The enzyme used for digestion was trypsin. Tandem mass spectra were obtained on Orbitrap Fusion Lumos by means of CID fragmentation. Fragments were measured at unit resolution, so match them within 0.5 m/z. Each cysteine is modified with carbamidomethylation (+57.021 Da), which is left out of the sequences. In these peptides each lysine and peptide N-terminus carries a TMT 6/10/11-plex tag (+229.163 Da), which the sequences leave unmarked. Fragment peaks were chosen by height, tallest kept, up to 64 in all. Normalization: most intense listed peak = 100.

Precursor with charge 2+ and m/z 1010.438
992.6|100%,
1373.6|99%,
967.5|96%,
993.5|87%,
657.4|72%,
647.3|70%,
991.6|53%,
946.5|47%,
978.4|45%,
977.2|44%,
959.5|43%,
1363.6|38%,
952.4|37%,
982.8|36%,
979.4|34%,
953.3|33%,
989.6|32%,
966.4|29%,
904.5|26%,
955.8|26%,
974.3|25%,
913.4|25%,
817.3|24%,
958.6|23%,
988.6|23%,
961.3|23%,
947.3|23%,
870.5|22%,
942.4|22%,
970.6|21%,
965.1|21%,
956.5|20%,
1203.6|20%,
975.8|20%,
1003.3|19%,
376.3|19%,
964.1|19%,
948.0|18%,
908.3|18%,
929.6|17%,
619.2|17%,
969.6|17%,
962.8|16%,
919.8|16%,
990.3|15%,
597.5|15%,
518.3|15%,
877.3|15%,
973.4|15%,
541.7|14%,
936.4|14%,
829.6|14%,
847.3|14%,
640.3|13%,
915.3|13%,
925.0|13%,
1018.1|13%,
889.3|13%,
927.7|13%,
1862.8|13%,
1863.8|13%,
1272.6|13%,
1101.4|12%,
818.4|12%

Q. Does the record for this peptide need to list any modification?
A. The answer is no.

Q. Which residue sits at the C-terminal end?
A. Arginine, symbol R.

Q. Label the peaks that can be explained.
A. 657.4 y5, 817.3 y6 +C, 946.5 y7 +E, 1003.3 y8 +G, 1373.6 y11 +PCI, 518.3 b2 +CQ, 647.3 b3 +E, 904.5 b5 +PC, 1203.6 b8 +IGE, 1363.6 b9 +C, 640.3 y5-NH3, 619.2 a3, 818.4 y6 M+1

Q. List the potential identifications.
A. CQEPCIGECPPCQR
ID confidence: secure, 99%

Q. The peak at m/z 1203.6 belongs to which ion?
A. The signal at m/z 1203.6 is annotated b8: the first 8 residues (CQEPCIGE), charge 1+.

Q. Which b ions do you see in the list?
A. b2, b3, b5, b8 and b9.

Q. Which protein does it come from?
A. NFX1-type zinc finger-containing protein 1 (ZNFX1, Q9P2E3), residues 1475 to 1488.